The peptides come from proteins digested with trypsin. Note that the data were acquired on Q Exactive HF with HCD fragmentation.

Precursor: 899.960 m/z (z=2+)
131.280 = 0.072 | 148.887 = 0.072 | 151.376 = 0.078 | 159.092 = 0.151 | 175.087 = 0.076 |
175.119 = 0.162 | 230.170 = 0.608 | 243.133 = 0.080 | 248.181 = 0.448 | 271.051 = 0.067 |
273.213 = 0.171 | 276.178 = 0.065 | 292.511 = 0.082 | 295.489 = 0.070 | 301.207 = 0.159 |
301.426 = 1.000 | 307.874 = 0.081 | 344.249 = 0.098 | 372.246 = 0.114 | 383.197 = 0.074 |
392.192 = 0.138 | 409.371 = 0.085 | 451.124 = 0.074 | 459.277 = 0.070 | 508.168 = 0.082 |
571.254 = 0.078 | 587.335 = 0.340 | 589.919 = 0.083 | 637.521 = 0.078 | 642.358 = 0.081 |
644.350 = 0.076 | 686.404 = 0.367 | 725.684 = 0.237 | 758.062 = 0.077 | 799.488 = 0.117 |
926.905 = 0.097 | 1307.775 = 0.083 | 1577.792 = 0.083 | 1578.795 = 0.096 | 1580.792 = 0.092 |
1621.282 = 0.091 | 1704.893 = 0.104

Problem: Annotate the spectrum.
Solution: 175.119: y1 +R | 301.207: b1 +[+229.1629]-A | 372.246: b2 +A | 459.277: b3 +S | 587.335: b4 +Q | 686.404: b5 +V | 799.488: b6 +L | 273.213: a1 | 344.249: a2 | 159.092: imm. W | 230.170: intact tag

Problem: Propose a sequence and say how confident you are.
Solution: [+229.1629]-AASQVLNSM[+15.9949]WQYR
Chance of being right: 99%

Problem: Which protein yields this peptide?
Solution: Catenin delta-2 (Ctnnd2, O35927), residues 1030 to 1042.

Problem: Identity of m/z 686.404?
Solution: The ion at m/z 686.404 is b5, corresponding to the first 5 residues (AASQV), charge 1+.